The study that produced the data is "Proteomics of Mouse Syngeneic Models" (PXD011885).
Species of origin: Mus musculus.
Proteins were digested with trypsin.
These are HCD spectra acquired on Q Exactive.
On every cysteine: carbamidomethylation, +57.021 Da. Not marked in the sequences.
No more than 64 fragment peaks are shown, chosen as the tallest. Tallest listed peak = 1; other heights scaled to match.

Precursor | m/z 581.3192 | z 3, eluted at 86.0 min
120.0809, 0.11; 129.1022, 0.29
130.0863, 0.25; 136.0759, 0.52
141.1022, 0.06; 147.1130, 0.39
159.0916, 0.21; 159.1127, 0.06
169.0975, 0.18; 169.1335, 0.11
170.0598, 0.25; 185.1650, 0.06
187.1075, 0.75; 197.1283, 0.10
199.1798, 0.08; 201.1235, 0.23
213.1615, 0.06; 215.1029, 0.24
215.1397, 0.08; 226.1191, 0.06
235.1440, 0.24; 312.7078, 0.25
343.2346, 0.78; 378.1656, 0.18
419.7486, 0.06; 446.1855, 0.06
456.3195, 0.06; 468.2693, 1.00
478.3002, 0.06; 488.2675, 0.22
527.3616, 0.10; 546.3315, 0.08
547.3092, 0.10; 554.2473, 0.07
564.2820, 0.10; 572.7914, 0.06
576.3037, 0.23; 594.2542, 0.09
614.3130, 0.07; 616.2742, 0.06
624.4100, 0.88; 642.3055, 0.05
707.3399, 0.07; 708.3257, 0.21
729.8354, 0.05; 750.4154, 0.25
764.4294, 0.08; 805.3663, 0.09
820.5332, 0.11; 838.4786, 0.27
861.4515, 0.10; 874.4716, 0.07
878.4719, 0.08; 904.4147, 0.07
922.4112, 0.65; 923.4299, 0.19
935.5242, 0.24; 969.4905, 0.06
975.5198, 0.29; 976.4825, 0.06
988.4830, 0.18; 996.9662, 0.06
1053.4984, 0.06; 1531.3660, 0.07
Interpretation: DVYVDSKDPVPALPVK
Posterior probability: 99%
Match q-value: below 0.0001
From protein: NADH dehydrogenase [ubiquinone] 1 alpha subcomplex assembly factor 4 (Ndufaf4, Q9D1H6)
Precursor neutral mass: 1740.936 Da
Residues the ladder does not order: D1-V2, V4-D8, P9-V10, P14-V15
Fragment ions: y6 at 624.4100, y3 at 343.2346, a2 at 187.1075, b8 at 922.4112, imm Y at 136.0759, y1 at 147.1130, y1-H2O at 129.1022, y1-NH3 at 130.0863, y6^2+ at 312.7078, b2 at 215.1029, b3 at 378.1656, internal PA at 169.0975, internal PV-CO at 169.1335, y8 at 820.5332, y5 at 527.3616, internal PV at 197.1283, y14^2+ at 764.4294, b8-H2O at 904.4147, internal DSKD at 446.1855, internal PA-CO at 141.1022, internal PVPAL at 478.3002, y4 at 456.3195